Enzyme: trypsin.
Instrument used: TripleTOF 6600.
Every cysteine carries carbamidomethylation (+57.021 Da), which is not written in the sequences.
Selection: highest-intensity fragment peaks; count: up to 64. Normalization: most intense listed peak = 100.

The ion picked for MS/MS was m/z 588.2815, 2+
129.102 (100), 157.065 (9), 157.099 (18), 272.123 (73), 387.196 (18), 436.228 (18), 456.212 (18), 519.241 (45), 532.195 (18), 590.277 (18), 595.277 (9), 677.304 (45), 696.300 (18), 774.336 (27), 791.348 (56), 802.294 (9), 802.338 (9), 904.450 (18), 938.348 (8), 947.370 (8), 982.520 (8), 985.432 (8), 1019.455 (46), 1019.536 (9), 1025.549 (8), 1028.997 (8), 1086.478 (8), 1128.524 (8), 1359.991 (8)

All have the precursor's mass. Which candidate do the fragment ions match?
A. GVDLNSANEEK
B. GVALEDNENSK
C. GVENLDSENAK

It is A, GVDLNSANEEK.

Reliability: 99%
Assigned peaks: y4 at 519.241; y5 at 590.277; y6 at 677.304; y7 at 791.348; y8 at 904.450; y9 at 1019.455; b2 at 157.099; b3 at 272.123; y7-NH3 at 774.336; a2 at 129.102